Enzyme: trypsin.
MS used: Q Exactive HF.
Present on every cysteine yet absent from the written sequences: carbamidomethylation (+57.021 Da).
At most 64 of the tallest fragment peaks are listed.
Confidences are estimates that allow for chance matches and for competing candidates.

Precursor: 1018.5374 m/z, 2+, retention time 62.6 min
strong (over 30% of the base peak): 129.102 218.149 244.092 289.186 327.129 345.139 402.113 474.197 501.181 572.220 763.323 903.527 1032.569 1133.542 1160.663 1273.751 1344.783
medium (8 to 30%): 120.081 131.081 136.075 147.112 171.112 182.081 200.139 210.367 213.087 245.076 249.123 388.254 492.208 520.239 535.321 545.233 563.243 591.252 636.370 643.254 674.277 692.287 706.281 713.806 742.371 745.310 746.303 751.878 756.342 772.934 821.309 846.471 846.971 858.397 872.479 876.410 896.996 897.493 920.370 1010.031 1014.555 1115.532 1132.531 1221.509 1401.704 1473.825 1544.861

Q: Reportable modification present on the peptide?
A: The answer is no.

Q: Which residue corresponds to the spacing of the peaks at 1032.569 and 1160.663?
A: Measured gap 128.094 versus residue mass 128.095: a match to lysine (K).

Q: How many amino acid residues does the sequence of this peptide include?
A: Its length is 19 residues.

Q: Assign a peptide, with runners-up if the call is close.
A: {"DQTFAEAIKEPGITFVAAK": "near certain, 99%"}

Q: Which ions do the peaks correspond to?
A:
ion	m/z
imm. F	120.081
y1-H2O	129.102
y1	147.112
int. GI	171.112
y2-H2O	200.139
y2	218.149
b2	244.092
int. TF	249.123
y3	289.186
b3-H2O	327.129
b3	345.139
y4	388.254
b4-H2O	474.197
b4	492.208
y5	535.321
b5-H2O	545.233
b5	563.243
y6	636.370
b6-H2O	674.277
b6	692.287
b14-H2O²⁺	742.371
b7-H2O	745.310
b7-NH3	746.303
b7	763.323
y15²⁺	772.934
y16²⁺	846.471
y16²⁺+i	846.971
b8-H2O	858.397
b8	876.410
y17²⁺	896.996
y17²⁺+i	897.493
y9	903.527
parent-NH3²⁺	1010.031
y10-H2O	1014.555
y10	1032.569
b10-H2O	1115.532
b10	1133.542
y11	1160.663
y12	1273.751
y13	1344.783
y14	1473.825
y15	1544.861